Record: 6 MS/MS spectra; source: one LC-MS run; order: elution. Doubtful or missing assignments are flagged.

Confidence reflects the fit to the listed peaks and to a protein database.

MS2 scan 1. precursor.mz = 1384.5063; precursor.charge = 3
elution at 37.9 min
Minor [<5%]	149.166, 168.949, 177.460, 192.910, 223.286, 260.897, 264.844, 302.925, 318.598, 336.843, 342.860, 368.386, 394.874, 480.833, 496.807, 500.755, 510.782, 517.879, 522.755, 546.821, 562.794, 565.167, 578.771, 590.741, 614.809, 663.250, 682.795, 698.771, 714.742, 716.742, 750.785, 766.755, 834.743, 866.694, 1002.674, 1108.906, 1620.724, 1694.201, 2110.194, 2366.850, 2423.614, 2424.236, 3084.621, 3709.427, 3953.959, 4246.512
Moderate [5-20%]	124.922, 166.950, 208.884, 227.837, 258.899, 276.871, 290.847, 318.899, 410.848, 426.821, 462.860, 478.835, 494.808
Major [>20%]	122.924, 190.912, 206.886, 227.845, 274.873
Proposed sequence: unknown
Neutral mass: 4150.497 Da

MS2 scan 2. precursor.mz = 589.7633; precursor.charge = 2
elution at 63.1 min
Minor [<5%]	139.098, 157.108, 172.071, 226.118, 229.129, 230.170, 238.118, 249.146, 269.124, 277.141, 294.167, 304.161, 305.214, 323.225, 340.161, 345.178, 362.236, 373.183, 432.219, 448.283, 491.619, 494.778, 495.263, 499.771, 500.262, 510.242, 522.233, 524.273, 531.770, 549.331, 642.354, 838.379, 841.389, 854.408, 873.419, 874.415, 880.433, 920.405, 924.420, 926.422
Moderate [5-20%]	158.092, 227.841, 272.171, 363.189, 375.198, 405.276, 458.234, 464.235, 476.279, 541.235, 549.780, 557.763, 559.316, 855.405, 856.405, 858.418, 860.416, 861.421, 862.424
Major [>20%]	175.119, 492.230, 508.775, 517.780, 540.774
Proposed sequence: (tmtpro)-GNT(ph)M(ox)AER
Estimated probability: 90%
Precursor error: -0.2 ppm; Matched intensity: 25%; Source protein: Dystrobrevin alpha (DTNA, Q9Y4J8); Location: 9-15; Neutral mass: 1177.512 Da
Peak annotations:
| m/z | ion |
|---|---|
| 157.108 | y1-H2O |
| 158.092 | y1-NH3 |
| 175.119 | y1 |
| 304.161 | y2 |
| 305.214 | cleaved tag |
| 362.236 | b1 |
| 375.198 | y3 |
| 448.283 | a2 |
| 458.234 | y4-CH4SO |
| 476.279 | b2 |
| 522.233 | y4 |
| 540.774 | precursor-H3PO4^2+ |
| 557.763 | precursor-CH4SO^2+ |
| 559.316 | b3-H3PO4 |

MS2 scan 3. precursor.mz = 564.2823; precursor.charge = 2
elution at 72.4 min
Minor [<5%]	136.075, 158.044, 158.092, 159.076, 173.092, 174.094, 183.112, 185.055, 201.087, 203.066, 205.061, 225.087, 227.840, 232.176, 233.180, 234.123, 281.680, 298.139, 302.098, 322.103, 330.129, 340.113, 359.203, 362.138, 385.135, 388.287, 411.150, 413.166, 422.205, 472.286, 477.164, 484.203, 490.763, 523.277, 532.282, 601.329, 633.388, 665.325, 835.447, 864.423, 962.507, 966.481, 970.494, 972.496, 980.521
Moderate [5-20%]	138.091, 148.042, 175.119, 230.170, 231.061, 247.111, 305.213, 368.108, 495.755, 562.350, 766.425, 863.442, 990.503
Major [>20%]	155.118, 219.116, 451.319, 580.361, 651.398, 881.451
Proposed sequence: (ac)-M(ox)ASEAEK(tmtpro)
Estimated probability: 30%
Neutral mass: 1126.550 Da
Peak annotations:
| m/z | ion |
|---|---|
| 305.213 | cleaved tag |
| 330.129 | int EAE |
| 413.166 | b4-CH4SO |
| 451.319 | y1 |
| 477.164 | b4 |
| 484.203 | b5-CH4SO |
| 532.282 | precursor-CH4SO^2+ |
| 562.350 | y2-H2O |
| 580.361 | y2 |
| 633.388 | y3-H2O |
| 651.398 | y3 |

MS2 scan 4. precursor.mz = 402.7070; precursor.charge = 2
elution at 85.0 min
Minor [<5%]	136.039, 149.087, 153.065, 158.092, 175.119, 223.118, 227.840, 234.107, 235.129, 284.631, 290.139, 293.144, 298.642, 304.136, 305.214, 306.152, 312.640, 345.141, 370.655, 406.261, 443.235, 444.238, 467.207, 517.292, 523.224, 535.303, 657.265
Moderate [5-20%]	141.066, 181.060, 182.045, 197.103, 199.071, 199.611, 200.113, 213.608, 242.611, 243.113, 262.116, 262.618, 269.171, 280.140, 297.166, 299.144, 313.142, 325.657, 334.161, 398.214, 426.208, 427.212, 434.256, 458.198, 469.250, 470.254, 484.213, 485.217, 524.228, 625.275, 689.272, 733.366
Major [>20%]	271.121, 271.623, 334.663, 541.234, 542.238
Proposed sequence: not identified
Neutral mass: 803.399 Da

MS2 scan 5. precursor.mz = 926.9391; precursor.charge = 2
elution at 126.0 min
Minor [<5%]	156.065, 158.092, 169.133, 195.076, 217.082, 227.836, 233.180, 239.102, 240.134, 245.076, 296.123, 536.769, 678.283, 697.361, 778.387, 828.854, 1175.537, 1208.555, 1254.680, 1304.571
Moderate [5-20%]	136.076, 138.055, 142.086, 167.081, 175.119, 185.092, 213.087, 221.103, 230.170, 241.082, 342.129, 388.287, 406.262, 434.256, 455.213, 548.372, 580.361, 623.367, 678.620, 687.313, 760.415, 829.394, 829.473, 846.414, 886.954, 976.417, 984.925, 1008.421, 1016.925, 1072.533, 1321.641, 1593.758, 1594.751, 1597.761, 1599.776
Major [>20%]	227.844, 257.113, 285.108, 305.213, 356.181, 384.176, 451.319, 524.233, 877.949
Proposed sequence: (tmtpro)-EDT(ph)VEGEEEK(tmtpro)
Estimated probability: 45%
Neutral mass: 1851.864 Da
Peak annotations:
| m/z | ion |
|---|---|
| 305.213 | cleaved tag |
| 406.262 | a1 |
| 434.256 | b1 |
| 451.319 | y1 |
| 580.361 | y2 |
| 877.949 | precursor-H3PO4^2+ |
| 1175.537 | b8-H3PO4 |
| 1304.571 | y8 |
| 1321.641 | y9-H3PO4 |

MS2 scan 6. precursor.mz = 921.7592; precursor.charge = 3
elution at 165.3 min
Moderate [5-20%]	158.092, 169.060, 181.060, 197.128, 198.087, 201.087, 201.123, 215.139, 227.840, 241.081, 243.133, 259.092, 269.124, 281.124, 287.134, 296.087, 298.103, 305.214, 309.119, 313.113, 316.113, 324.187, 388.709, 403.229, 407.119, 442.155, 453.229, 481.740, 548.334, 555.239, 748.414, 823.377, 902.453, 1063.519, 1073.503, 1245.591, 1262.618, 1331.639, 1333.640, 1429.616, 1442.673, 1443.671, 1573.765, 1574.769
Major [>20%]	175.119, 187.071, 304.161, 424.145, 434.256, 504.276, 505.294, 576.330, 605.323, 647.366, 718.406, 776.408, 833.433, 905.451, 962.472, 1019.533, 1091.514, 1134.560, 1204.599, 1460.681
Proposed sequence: unassigned
Neutral mass: 2762.256 Da

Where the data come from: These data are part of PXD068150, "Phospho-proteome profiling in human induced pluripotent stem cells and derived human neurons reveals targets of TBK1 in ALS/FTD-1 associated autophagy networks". The biological source of the sample is Homo sapiens. The sample: method: TMTpro 18-plex, Orbitrap HCD MS2. The protease here was trypsin. Fragmentation mode: HCD.